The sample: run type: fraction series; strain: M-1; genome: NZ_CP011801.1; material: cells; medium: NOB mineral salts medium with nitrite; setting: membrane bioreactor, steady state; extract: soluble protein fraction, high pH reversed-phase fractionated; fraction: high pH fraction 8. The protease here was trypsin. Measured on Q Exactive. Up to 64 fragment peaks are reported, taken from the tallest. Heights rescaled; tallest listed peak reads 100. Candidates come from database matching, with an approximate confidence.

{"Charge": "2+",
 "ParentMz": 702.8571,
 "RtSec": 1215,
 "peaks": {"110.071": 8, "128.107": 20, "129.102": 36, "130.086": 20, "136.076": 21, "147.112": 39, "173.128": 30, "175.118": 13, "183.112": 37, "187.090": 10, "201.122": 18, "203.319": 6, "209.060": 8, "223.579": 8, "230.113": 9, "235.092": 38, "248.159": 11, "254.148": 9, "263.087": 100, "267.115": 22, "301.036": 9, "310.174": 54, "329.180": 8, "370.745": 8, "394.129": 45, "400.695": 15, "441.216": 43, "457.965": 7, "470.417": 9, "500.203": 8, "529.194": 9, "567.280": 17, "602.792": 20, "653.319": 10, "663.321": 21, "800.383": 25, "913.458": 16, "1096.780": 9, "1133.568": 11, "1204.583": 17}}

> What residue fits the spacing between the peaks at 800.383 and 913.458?
The distance between the peaks is 113.075, which fits the residue mass of leucine or isoleucine (L/I), 113.084.

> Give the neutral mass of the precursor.
Result 1403.700 Da; calc: (m/z − 1.00728) × 2.

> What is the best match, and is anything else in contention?
VTAGYLHQETGTK
Assignment confidence: 99%
Also possible: -

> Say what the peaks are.
147.112 y1 | 183.112 b2-H2O | 129.102 y1-H2O | 173.128 a2 | 800.383 y7 | 136.076 imm(Y) | 663.321 y6 | 602.792 y11++ | 130.086 y1-NH3 | 201.122 b2 | 1204.583 y11 | 567.280 y10++ | 913.458 y8 | 400.695 y7++ | 248.159 y2 | 653.319 y12++ | 230.113 internal TAG | 254.148 b3-H2O | 329.180 b4 | 110.071 imm(H)